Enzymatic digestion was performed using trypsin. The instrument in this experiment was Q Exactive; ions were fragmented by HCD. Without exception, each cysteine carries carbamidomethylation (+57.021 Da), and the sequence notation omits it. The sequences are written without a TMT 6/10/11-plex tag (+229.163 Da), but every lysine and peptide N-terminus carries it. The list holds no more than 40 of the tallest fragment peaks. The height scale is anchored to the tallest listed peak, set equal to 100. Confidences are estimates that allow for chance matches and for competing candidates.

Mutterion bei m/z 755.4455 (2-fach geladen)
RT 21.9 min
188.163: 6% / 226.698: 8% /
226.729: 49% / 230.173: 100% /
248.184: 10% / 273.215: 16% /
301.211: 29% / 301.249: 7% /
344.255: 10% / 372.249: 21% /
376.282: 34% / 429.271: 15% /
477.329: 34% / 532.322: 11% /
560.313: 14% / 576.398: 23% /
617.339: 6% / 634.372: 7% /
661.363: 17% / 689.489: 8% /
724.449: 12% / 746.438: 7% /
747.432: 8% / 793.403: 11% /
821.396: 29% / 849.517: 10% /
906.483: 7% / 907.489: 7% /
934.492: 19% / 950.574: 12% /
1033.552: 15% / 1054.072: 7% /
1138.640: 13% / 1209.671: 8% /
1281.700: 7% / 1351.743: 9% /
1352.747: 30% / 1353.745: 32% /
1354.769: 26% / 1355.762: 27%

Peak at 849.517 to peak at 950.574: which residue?
Taking the difference yields 101.057, in agreement with threonine (T), residue mass 101.048.

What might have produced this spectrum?
AAGMTCIVTK (confidence 99%)

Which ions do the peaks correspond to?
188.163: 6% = none / 226.698: 8% = none /
226.729: 49% = none / 230.173: 100% = tag ion /
248.184: 10% = none / 273.215: 16% = a1 /
301.211: 29% = b1 / 301.249: 7% = none /
344.255: 10% = a2 / 372.249: 21% = b2 /
376.282: 34% = y1 / 429.271: 15% = b3 /
477.329: 34% = y2 / 532.322: 11% = a4 /
560.313: 14% = b4 / 576.398: 23% = y3 /
617.339: 6% = none / 634.372: 7% = none /
661.363: 17% = b5 / 689.489: 8% = y4 /
724.449: 12% = none / 746.438: 7% = prec-H2O++ /
747.432: 8% = none / 793.403: 11% = a6 /
821.396: 29% = b6 / 849.517: 10% = y5 /
906.483: 7% = a7 / 907.489: 7% = a7 13C /
934.492: 19% = b7 / 950.574: 12% = y6 /
1033.552: 15% = b8 / 1054.072: 7% = none /
1138.640: 13% = y8 / 1209.671: 8% = y9 /
1281.700: 7% = none / 1351.743: 9% = none /
1352.747: 30% = none / 1353.745: 32% = none /
1354.769: 26% = none / 1355.762: 27% = none